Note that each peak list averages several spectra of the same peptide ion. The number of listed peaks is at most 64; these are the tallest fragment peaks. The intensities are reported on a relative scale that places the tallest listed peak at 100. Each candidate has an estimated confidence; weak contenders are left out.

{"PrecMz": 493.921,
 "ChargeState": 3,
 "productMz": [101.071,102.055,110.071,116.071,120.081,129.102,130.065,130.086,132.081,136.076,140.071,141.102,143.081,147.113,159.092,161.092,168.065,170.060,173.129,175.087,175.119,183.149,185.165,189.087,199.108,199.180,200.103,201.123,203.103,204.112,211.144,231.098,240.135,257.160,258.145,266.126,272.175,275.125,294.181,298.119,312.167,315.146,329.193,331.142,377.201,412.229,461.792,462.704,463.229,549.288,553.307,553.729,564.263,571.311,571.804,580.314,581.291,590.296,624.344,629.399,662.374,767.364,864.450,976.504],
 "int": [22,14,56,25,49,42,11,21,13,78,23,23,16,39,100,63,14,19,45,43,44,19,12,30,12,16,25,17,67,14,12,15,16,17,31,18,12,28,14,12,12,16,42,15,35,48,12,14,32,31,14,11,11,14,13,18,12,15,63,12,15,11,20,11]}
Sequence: TSIWQW(ox)IHHQK
Est. probability: 0.85
Alternative assignments: TSIW(ox)QWIHHQK (0.15)
Too few site-determining ions to place the modification firmly.
Modifications: oxidation on W6; Formula: C69H98N20O17; Share of listed intensity explained: 33%; Bond coverage: 6 of 10
Interpreted peaks, assuming the first:
101.071,Q immonium
110.071,H immonium
129.102,y1-H2O
130.086,y1-NH3
147.113,y1
159.092,W immonium
161.092,a2
189.087,b2
257.160,y2-H2O
258.145,y2-NH3
412.229,y3
549.288,y4
581.291,internal-QW(ox)IH
662.374,y5
864.450,y6

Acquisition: Species of origin: Escherichia coli. Fragmentation mode: HCD.